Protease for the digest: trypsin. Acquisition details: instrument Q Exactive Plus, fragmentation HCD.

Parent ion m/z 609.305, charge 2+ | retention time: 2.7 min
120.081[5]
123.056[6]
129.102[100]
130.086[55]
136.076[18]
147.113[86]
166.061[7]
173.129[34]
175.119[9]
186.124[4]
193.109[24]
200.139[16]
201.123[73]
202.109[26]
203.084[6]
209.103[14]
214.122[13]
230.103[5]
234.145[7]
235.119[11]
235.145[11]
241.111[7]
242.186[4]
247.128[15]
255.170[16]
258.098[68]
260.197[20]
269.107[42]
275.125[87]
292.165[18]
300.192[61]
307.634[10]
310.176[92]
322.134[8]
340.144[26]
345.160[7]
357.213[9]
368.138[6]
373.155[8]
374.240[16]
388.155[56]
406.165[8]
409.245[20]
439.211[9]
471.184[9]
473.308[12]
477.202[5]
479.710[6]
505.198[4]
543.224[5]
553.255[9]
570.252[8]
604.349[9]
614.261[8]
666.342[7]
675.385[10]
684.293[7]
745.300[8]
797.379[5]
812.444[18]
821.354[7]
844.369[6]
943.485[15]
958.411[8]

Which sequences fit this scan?
HHMHAMLNVK
Confidence in the match: 0.99

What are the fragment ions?
y1-H2O at 129.102, y1-NH3 at 130.086, y1 at 147.113, a2 at 247.128, b2 at 275.125, b5++ at 307.634, int MHA at 340.144, b6++ at 373.155, b3-H2O at 388.155, b3 at 406.165, int MHAM at 471.184, y4 at 473.308, int HMHA at 477.202, b4 at 543.224, y5 at 604.349, b5 at 614.261, y6 at 675.385, b6 at 745.300, y7 at 812.444, y8 at 943.485